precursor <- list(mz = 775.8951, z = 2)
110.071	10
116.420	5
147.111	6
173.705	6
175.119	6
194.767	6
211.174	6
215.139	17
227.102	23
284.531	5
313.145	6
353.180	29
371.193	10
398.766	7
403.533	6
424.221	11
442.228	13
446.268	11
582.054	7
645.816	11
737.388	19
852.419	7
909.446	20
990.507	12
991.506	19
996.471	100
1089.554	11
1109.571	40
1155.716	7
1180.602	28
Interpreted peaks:
ion	m/z
y1	175.119
a2	215.139
b3-H2O	353.180
b3	371.193
b4-H2O	424.221
b4	442.228
y4	446.268
y12-H2O++	645.816
y6	737.388
y7	852.419
y8	909.446
y9	996.471
y10	1109.571
y11	1180.602
Putative peptide: EIQALSGDQYGTIR, firm
Modified residues: none
Error: +1.3 ppm
Share of listed intensity explained: 70%
Protein: prolyl oligopeptidase (SAMN05444388_102614, A0A1M5JMP6)
Position in protein: 86-99

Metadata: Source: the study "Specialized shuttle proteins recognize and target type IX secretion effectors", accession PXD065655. The sample under study is from Flavobacterium johnsoniae. Conditions of this sample: strain: CJ1827 (streptomycin-resistant derivative of ATCC 17061); material: cell lysate; medium: Casitone Yeast Extract (CYE); extract: anti-GFP co-immunoprecipitation after DSSO cross-linking. Digestion: trypsin. Instrument used: Q Exactive Plus. Note that fragments of known charge are reported as if singly charged.